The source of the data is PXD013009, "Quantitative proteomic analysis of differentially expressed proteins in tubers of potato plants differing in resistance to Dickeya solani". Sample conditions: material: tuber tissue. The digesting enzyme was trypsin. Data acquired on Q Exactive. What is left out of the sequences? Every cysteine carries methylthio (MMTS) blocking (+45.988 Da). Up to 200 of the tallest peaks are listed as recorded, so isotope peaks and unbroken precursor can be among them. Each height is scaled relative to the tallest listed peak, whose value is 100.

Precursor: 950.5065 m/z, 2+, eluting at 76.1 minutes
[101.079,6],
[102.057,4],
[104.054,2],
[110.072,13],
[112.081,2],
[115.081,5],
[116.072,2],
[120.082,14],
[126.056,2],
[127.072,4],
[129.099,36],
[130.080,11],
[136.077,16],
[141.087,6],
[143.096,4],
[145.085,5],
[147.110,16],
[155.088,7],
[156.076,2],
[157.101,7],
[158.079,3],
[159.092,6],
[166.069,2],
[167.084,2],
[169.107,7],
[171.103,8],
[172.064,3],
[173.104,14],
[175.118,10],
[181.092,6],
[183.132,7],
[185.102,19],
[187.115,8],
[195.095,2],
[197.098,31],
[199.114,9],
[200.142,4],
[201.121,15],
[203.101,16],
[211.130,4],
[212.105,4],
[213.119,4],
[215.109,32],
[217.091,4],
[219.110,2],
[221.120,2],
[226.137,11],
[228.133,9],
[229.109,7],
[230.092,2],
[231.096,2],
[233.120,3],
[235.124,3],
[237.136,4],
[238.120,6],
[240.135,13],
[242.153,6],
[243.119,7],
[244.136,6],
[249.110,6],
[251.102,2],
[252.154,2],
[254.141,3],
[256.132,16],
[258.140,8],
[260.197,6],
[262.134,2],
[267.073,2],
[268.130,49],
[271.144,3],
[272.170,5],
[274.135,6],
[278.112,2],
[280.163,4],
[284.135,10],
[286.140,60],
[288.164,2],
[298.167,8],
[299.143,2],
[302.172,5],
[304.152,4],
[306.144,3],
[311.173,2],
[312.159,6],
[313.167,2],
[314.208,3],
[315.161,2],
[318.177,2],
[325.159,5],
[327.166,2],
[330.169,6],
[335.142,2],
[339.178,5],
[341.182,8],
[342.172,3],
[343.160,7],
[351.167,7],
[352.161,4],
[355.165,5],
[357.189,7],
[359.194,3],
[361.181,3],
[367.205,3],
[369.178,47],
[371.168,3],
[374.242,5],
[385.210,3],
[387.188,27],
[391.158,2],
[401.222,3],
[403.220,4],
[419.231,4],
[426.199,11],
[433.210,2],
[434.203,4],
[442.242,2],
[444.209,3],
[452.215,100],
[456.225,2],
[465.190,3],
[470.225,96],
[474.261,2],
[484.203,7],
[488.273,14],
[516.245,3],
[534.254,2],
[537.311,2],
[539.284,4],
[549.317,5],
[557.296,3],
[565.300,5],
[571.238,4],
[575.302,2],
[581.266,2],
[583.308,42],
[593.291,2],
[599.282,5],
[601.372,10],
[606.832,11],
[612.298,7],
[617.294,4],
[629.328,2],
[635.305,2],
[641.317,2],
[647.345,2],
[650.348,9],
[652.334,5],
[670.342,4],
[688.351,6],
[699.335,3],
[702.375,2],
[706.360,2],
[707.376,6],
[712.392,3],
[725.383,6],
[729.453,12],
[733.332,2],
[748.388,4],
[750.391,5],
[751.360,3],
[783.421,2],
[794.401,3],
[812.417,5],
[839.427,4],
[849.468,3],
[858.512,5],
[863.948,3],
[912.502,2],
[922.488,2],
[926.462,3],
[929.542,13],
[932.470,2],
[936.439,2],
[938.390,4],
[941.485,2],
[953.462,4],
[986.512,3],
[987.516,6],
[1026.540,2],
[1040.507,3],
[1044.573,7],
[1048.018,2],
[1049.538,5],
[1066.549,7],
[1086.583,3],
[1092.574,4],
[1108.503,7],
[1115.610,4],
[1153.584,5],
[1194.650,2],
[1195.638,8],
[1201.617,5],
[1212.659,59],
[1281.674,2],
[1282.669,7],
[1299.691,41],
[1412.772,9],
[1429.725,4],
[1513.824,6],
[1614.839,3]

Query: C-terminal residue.
It is lysine (K).

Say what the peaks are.
y1	147.110
y2	260.197
y3	374.242
y5	601.372
y6	729.453
y7	858.512
y8	929.542
y9	1044.573
y10	1115.610
y11	1212.659
y11++	606.832
y12	1299.691
y12++	650.348
y13	1412.772
y14	1513.824
b3	286.140
b4	387.188
b7	688.351
y11-H2O	1194.650
y11-NH3	1195.638
y12-H2O	1281.674
y12-NH3	1282.669
b3-H2O	268.130
b4-H2O	369.178
b5-H2O	470.225
b6-H2O	583.308
b7-H2O	670.342
b10-H2O	953.462
b13-H2O++	641.317
a4	359.194
internal TT	203.101
internal LN	228.133
internal SPA-H2O	238.120
internal SPA	256.132
internal TLS	302.172
internal TTLS	403.220
internal DAEK	444.209
internal PADAE	484.203
internal PADAEK	612.298

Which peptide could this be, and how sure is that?
  (+42.01)-ATATTLSPADAEKLNNLK (prob. 99%)

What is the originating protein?
UTP--glucose-1-phosphate uridylyltransferase (P19595), residues 2 to 19 (not unique: other genes encoding it, 3).

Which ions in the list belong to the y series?
y1, y2, y3, y5, y6, y7, y8, y9, y10, y11, y12, y13 and y14.

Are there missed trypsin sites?
1, C-terminal to K13.

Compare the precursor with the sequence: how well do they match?
Against the calculated m/z of 950.5047, the error is +1.9 ppm.